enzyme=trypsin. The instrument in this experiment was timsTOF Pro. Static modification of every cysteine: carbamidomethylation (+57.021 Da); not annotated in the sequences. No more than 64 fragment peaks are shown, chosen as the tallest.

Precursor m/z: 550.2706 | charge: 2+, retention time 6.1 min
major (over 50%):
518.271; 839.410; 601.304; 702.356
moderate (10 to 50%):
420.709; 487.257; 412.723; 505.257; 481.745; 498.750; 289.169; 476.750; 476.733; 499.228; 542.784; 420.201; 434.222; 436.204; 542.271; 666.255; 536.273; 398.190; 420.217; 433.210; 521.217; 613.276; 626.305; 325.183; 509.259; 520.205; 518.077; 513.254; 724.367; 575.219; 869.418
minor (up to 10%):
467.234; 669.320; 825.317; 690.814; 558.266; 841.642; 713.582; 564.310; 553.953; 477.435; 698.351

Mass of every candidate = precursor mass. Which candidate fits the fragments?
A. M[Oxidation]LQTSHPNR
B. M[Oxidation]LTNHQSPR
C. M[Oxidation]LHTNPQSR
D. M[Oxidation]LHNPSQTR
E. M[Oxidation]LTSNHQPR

Option C.

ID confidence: secure, 99%
Peak labels:
487.257: y4
601.304: y5 +N
702.356: y6 +T
839.410: y7 +H
420.217: y7(2+)
476.750: y8(2+) +L
398.190: b3 +M[Oxidation]LH
499.228: b4 +T
613.276: b5 +N
518.271: precursor-CH4SO(2+)